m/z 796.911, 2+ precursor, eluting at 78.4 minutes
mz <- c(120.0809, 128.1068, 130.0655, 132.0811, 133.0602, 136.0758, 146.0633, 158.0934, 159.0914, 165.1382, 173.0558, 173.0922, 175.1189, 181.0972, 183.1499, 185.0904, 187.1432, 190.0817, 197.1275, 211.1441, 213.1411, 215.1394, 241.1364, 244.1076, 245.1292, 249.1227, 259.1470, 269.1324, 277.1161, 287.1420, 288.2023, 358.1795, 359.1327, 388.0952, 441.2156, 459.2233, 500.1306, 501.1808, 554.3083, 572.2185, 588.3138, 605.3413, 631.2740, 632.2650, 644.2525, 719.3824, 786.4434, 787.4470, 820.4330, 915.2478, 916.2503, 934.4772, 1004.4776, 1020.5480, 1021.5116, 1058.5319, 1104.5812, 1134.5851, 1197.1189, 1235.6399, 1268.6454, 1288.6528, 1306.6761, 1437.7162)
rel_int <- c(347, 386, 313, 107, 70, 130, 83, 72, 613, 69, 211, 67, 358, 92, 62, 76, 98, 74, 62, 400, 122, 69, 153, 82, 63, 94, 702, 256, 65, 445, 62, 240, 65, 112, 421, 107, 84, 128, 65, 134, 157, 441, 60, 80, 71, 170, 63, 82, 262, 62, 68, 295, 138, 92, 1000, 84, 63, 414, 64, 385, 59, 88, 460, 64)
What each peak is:
- 175.1189: y1
- 605.3413: y5
- 719.3824: y6
- 820.4330: y7
- 934.4772: y8
- 1021.5116: y9
- 1134.5851: y10
- 1235.6399: y11
- 1306.6761: y12
- 1437.7162: y13
- 287.1420: b2
- 358.1795: b3
- 459.2233: b4
- 158.0934: y1-NH3
- 588.3138: y5-NH3
- 1004.4776: y9-NH3
- 1288.6528: y12-H2O
- 269.1324: b2-H2O
- 441.2156: b4-H2O
- 554.3083: b5-H2O
- 128.1068: a1
- 259.1470: a2
- 173.0922: internal AT
- 185.0904: internal PS
- 187.1432: internal TL-CO
- 197.1275: internal TL-H2O
- 215.1394: internal TL
- 120.0809: imm(F)
Proposed peptide: [Acetyl]-LMATLSNTNPSFVR (prob. 0.80); alternatively anything else (prob. 0.20)
Neutral mass: 1591.807 Da

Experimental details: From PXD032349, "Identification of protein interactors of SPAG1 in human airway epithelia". Organism(s): Homo sapiens. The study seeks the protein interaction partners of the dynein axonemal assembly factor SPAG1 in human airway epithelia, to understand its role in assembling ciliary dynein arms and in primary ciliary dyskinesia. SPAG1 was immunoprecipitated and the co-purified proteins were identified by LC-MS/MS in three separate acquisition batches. Enzyme used for proteolysis: trypsin. Peptides were fragmented with HCD and the spectra were recorded on Q Exactive HF.